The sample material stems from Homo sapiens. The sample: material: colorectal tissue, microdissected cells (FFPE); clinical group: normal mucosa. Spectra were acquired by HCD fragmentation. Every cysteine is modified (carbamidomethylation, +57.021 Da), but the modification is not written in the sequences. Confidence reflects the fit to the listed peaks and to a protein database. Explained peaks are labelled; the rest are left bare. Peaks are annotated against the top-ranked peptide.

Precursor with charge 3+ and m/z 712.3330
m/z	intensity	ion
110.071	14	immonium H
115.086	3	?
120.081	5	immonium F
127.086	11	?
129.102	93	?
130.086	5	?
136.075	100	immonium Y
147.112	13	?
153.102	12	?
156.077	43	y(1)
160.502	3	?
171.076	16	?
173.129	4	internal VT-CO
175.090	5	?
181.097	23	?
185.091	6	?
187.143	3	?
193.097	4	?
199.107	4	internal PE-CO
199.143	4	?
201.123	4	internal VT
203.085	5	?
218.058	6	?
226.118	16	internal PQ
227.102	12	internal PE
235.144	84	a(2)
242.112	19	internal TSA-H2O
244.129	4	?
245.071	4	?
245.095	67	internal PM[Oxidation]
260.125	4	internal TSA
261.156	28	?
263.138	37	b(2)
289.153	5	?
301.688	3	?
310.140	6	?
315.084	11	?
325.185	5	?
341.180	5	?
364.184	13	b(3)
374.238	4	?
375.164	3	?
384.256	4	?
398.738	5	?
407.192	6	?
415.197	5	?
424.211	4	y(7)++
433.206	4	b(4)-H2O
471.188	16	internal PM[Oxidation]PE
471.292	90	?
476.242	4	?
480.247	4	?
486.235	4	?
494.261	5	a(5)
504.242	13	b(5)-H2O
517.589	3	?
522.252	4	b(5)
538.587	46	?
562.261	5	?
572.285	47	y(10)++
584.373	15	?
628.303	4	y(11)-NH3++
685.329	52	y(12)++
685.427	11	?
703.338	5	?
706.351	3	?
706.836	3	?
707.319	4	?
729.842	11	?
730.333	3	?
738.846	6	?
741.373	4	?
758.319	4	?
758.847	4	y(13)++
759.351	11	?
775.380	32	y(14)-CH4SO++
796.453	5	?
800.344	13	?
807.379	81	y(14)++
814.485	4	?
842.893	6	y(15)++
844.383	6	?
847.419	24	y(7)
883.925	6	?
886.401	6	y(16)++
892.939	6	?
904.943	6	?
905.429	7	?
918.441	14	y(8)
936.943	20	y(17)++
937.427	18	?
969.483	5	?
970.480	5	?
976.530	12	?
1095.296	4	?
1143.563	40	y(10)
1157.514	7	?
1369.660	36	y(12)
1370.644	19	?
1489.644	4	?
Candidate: YVTSAPM[Oxidation]PEPQAPGRYFAH
Certainty: fairly confident, 90%
Modifications: oxidation on M7; Theoretical neutral mass: 2133.9942 Da; Share of listed intensity explained: 55%; Bond coverage: 10 of 18; Measured neutral mass: 2133.977 Da; Residues the ladder does not order: Y1-V2, P8-E9, P10-Q11, P13-A18